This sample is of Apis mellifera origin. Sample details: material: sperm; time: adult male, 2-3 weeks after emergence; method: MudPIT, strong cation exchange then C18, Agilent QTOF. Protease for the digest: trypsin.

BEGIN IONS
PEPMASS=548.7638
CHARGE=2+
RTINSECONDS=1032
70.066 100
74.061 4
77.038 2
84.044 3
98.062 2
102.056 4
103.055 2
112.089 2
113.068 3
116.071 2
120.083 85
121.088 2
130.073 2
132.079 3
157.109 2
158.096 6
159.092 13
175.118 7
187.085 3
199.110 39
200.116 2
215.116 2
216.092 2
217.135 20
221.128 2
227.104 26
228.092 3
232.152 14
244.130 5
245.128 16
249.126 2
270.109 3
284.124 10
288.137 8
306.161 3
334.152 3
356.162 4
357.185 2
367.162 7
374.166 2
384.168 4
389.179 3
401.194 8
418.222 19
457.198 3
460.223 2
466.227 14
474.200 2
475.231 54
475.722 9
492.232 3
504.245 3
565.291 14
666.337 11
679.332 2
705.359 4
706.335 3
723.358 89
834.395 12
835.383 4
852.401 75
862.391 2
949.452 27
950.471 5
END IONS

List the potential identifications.
FPEGTFWGR
ID confidence: 99%

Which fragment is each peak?
y1 (175.118); y3 (418.222); y4 (565.291); y5 (666.337); y6 (723.358); y7 (852.401); y8 (949.452); y8^2 (475.231); b2 (245.128); b3 (374.166); y1-H2O (157.109); y2-NH3 (215.116); y3-NH3 (401.194); y6-NH3 (706.335); y7-H2O (834.395); y7-NH3 (835.383); y8-H2O^2 (466.227); b3-H2O (356.162); a2 (217.135); int. PE-CO (199.110); int. TF-CO (221.128); int. PE (227.104); int. TF (249.126); int. PEG (284.124); int. FW-CO (306.161); int. FW (334.152); int. GTFW (492.232); immonium P (70.066); immonium T (74.061); immonium E-H2O (84.044); immonium E (102.056); immonium R-NH3 (112.089); immonium F (120.083); immonium W (159.092); immonium F+i (121.088); int. PE-CO+i (200.116); y8+i (950.471)

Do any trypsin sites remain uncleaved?
No.